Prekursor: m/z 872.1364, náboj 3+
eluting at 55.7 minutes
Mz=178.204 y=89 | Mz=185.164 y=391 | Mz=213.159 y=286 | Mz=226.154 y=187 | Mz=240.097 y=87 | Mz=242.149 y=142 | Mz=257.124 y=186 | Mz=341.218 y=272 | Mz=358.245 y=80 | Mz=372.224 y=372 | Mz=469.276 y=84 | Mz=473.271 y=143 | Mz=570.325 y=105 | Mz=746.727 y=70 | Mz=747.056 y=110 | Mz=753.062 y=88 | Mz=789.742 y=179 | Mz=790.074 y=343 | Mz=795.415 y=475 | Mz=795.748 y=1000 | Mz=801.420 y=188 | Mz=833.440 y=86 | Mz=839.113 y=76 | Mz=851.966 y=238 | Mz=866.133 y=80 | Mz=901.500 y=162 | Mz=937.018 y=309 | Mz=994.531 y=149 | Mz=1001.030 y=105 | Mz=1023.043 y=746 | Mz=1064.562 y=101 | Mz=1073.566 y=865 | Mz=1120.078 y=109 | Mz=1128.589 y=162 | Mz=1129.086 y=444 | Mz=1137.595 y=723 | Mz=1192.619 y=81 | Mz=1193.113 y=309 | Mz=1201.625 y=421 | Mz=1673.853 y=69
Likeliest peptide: VLQQTGDAVANVFNRAKETVTPKQ
Reliability: good
Monoisotopic mass: 2613.3875 Da | Mass error: -0.0 ppm | Source protein: Uncharacterized protein (LOC112280824, A9TMN8) | Position in protein: 174-197
Fragment ions:
a2: 185.164
b2: 213.159
int. PK: 226.154
int. LQ: 242.149
int. QQ: 257.124
b3: 341.218
y3: 372.224
b4: 469.276
y4: 473.271
b5: 570.325
y22+++: 801.420
y23+++: 839.113
y15++: 851.966
prec-H2O+++: 866.133
y16++: 901.500
y17++: 937.018
y18++: 994.531
y19++: 1023.043
y20-H2O++: 1064.562
y20++: 1073.566
y21-H2O++: 1128.589
y21-NH3++: 1129.086
y21++: 1137.595
y22-H2O++: 1192.619
y22-NH3++: 1193.113
y22++: 1201.625

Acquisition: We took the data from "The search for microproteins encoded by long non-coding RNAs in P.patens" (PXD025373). Organism(s): Physcomitrium patens. Endogenous peptide extraction as described previously; LC-MS/MS on a Q Exactive HF. Keep in mind that nobody digested this sample with a protease before measuring it. MS instrument: Q Exactive HF | fragmentation: HCD.